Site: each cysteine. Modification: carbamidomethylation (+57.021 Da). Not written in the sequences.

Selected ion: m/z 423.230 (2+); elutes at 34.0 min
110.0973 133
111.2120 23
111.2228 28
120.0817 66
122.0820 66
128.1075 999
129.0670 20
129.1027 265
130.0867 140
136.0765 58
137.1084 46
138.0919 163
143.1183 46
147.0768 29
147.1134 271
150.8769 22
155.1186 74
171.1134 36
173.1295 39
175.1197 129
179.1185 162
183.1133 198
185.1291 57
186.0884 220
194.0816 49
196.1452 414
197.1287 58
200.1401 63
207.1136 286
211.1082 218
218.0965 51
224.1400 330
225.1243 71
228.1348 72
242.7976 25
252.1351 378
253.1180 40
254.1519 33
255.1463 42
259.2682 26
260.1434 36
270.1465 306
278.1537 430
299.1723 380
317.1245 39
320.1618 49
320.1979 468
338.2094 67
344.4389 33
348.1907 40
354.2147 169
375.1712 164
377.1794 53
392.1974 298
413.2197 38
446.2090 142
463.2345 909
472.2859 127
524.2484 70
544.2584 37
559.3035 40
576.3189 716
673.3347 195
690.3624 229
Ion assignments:
| m/z | ion |
|---|---|
| 147.1134 | y1 |
| 278.1537 | y2 |
| 392.1974 | y3 |
| 463.2345 | y4 |
| 576.3189 | y5 |
| 690.3624 | y6 |
| 270.1465 | b2 |
| 129.1027 | y1-H2O |
| 130.0867 | y1-NH3 |
| 260.1434 | y2-H2O |
| 375.1712 | y3-NH3 |
| 446.2090 | y4-NH3 |
| 673.3347 | y6-NH3 |
| 252.1351 | b2-H2O |
| 253.1180 | b2-NH3 |
| 128.1075 | a1 |
| 185.1291 | internal IA |
| 186.0884 | internal AN |
| 200.1401 | internal NI-CO |
| 228.1348 | internal NI |
| 299.1723 | internal NIA |
Best match: [Acetyl]-LNIANMK
Estimated probability: 0.90
Runners-up: none in contention
PTMs: acetylation on the N-terminus
Explained intensity: 60%
Bonds covered: 6 of 6
Order taken from the database: none

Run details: The biological material was derived from Homo sapiens. Protease for the digest: trypsin. The spectra were recorded with HCD fragmentation.